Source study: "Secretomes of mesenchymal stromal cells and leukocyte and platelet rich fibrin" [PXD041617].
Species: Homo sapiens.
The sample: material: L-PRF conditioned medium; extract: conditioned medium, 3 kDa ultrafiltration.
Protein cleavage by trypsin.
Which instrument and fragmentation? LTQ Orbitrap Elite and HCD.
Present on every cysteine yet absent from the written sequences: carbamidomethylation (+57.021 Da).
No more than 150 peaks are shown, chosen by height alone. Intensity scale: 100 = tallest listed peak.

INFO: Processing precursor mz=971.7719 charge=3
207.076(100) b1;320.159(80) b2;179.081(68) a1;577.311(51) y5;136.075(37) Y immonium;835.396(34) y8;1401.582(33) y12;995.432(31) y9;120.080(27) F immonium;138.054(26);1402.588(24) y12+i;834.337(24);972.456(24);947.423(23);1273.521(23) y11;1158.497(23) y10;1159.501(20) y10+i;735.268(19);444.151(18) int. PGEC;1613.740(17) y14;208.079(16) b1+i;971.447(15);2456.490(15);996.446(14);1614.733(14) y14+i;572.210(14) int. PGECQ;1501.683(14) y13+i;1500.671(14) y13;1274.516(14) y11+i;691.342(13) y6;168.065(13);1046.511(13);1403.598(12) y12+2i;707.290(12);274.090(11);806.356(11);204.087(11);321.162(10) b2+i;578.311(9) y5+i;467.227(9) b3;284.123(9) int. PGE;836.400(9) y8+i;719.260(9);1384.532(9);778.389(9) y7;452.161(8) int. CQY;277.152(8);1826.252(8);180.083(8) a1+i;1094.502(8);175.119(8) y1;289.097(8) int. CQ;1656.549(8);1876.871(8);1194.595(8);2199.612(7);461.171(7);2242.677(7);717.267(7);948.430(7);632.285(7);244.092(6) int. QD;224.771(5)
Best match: [Carbamyl]-YLFPGECQYVLVQDYCGSNPGTFR
Conf.: high, 90%
Could also be: none found
Formula: C130H185N33O40S2
Mass error: +1.4 ppm
Share of listed intensity explained: 70%
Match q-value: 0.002
From protein: von Willebrand factor (VWF, P04275)
Organism: Homo sapiens
Order not fixed by the main ion series: P4-V10, P20-F23